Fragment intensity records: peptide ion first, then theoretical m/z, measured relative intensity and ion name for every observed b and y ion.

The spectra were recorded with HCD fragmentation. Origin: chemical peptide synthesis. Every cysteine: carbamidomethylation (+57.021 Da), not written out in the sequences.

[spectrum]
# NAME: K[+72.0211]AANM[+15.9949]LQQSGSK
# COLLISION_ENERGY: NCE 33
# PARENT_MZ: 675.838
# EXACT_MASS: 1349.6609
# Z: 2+
147.113 <16> <y1+>
234.145 <14> <y2+>
272.160 <85> <b2+>
291.166 <31> <y3+>
343.198 <86> <b3+>
378.198 <55> <y4+>
457.241 <17> <b4+>
504.743 <6> <y9++>
506.257 <39> <y5+>
604.276 <10> <b5+>
634.315 <44> <y6+>
747.400 <54> <y7+>
894.435 <34> <y8+>
1008.478 <56> <y9+>
1079.515 <100> <y10+>
1150.552 <44> <y11+>

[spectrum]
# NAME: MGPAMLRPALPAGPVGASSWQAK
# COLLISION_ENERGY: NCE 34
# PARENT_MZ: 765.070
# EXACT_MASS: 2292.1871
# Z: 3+
147.113 <55> <y1+>
218.150 <22> <y2+>
286.122 <15> <b3+>
515.769 <20> <y10++>
619.320 <19> <y5+>
628.325 <18> <y13++>
632.339 <15> <b13++>
706.352 <18> <y6+>
777.389 <20> <y7+>
834.410 <100> <y8+>
933.479 <32> <y9+>
974.500 <18> <b20++>
1030.532 <28> <y10+>
1038.559 <71> <b10+>
1087.553 <51> <y11+>
1206.649 <18> <b12+>
1255.643 <17> <y13+>
1263.670 <47> <b13+>

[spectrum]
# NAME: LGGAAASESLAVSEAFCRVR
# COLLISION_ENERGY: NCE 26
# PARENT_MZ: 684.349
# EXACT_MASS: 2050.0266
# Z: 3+
171.113 <10> <b2+>
175.119 <1> <y1+>
228.134 <18> <b3+>
299.171 <12> <b4+>
370.208 <9> <b5+>
441.246 <6> <b6+>
562.287 <2> <y9++>
597.806 <4> <y10++>
654.348 <3> <y11++>
657.320 <1> <b8+>
697.864 <11> <y12++>
762.385 <20> <y13++>
805.901 <89> <y14++>
841.420 <94> <y15++>
876.939 <100> <y16++>
912.457 <15> <y17++>
940.968 <39> <y18++>
969.479 <73> <y19++>

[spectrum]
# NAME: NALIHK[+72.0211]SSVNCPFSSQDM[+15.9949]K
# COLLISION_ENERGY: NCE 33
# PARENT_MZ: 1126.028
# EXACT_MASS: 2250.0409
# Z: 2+
186.087 <31> <b2+>
294.148 <51> <y2+>
299.171 <100> <b3+>
409.175 <14> <y3+>
412.255 <31> <b4+>
549.314 <40> <b5+>
624.266 <22> <y5+>
711.298 <14> <y6+>
749.430 <52> <b6+>
836.462 <25> <b7+>
955.419 <34> <y8+>
1136.606 <15> <b10+>